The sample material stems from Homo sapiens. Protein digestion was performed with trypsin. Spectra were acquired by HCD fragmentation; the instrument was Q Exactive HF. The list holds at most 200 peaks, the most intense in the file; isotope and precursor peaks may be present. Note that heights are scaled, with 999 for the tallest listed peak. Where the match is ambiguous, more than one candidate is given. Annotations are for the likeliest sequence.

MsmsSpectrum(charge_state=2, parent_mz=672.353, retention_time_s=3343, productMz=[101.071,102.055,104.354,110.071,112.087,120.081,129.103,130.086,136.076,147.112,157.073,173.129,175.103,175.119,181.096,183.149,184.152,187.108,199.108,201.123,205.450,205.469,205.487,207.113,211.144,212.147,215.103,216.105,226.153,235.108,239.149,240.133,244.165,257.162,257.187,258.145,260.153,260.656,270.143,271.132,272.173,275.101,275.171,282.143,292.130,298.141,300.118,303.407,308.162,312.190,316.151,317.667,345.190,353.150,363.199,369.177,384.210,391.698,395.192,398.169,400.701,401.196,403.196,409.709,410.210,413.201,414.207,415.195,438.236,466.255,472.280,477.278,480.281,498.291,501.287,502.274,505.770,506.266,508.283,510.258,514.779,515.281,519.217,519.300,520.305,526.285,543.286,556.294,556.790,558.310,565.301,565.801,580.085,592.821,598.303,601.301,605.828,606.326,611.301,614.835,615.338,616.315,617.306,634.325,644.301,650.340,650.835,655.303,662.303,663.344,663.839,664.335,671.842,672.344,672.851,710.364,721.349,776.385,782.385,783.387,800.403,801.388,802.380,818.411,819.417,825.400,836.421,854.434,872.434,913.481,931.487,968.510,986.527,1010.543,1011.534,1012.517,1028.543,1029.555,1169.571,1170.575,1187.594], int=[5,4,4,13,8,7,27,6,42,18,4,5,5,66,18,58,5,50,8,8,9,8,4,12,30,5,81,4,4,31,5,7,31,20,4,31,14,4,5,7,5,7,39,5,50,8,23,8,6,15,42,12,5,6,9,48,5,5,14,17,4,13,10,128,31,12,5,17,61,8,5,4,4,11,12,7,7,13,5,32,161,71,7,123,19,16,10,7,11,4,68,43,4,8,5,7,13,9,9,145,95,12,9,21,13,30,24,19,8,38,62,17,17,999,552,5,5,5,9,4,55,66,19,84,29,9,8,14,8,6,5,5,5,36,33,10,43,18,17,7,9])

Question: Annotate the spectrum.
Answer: 175.119 (y1 +R), 519.300 (y4 +STR), 634.325 (y5 +D), 721.349 (y6 +S), 818.411 (y7 +P), 409.709 (y7^2), 931.487 (y8 +I), 466.255 (y8^2), 1028.543 (y9 +P), 514.779 (y9^2), 565.301 (y10^2 +T), 614.835 (y11^2 +V), 215.103 (b2 +DV), 316.151 (b3 +T), 413.201 (b4 +P), 526.285 (b5 +I), 710.364 (b7 +PS), 825.400 (b8 +D), 1169.571 (b11 +STR), 501.287 (y4-18), 502.274 (y4-17), 616.315 (y5-18), 617.306 (y5-17), 800.403 (y7-18), 801.388 (y7-17), 400.701 (y7-18^2), 401.196 (y7-17^2), 913.481 (y8-18), 1010.543 (y9-18), 1011.534 (y9-17), 505.770 (y9-18^2), 506.266 (y9-17^2), 556.294 (y10-18^2), 556.790 (y10-17^2), 605.828 (y11-18^2), 298.141 (b3-18), 395.192 (b4-18), 508.283 (b5-18), 187.108 (a2), 498.291 (a5), 663.344 (precursor-18^2), 663.839 (precursor-17^2), 672.344 (precursor^2), 173.129 (VT-28 internal), 181.096 (TP-18 internal), 183.149 (PI-28 internal), 199.108 (TP internal), 201.123 (VT internal), 211.144 (PI internal), 300.118 (PSD internal), 312.190 (TPI internal), 345.190 (STR internal), 510.258 (PIPSD internal), 644.301 (PSDSTR internal), 112.087 (immonium R-17), 184.152 (PI-28 internal M+1), 212.147 (PI internal M+1), 216.105 (b2 M+1), 410.210 (y7^2 M+1), 414.207 (b4 M+1), 515.281 (y9^2 M+1), 520.305 (y4 M+1), 565.801 (y10^2 M+1), 606.326 (y11-18^2 M+1), 615.338 (y11^2 M+1), 664.335 (precursor-17^2 M+1), 672.851 (precursor^2 M+1), 819.417 (y7 M+1), 1029.555 (y9 M+1), 1170.575 (b11 M+1)

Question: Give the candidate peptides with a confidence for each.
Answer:
  DVTPIPSDSTRR	firm